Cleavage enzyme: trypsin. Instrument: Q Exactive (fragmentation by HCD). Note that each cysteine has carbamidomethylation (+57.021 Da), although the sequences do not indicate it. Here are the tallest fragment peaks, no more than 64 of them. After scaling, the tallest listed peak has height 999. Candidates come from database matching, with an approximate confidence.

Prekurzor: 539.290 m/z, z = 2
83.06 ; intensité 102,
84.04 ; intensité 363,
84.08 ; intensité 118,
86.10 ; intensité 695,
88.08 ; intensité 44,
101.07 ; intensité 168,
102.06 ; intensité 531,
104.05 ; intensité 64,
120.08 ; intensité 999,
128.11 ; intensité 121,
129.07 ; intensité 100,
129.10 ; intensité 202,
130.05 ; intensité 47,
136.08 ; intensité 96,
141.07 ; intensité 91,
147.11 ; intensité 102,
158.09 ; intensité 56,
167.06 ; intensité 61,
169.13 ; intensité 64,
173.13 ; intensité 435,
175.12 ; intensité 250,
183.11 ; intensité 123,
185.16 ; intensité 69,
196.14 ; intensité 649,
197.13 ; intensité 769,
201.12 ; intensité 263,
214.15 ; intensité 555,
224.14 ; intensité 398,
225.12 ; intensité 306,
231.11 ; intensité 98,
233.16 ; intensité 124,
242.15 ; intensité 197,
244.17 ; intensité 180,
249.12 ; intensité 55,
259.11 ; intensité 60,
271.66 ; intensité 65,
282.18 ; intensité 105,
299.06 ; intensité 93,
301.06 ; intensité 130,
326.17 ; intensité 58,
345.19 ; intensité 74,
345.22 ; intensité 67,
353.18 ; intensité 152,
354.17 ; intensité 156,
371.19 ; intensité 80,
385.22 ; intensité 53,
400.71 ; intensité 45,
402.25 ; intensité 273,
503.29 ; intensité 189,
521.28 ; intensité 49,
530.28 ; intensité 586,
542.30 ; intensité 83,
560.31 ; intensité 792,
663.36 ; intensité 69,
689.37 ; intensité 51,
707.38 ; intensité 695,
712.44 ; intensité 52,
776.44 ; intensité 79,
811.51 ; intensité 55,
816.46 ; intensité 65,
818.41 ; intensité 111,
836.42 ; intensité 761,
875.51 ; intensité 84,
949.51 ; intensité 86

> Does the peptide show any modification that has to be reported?
None to report.

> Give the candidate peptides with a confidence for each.
#1 QLEFGTGGLR	99%

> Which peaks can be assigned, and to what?
175.12 y_1
345.22 y_3
402.25 y_4
503.29 y_5
560.31 y_6
707.38 y_7
836.42 y_8
949.51 y_9
242.15 b_2
371.19 b_3
158.09 y_1-NH3
385.22 y_4-NH3
542.30 y_6-H2O
271.66 y_6-H2O^2
689.37 y_7-H2O
345.19 y_7-H2O^2
818.41 y_8-H2O
224.14 b_2-H2O
225.12 b_2-NH3
353.18 b_3-H2O
354.17 b_3-NH3
101.07 a_1
214.15 a_2
530.28 p-H2O^2
84.04 immonium E-H2O
86.10 immonium L/I
102.06 immonium E
120.08 immonium F

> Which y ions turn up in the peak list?
y1, y3, y4, y5, y6, y7, y8 and y9.

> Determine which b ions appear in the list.
b2 and b3.

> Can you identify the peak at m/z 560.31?
m/z 560.31, ion y_6, the last 6 residues (GTGGLR), charge 1+.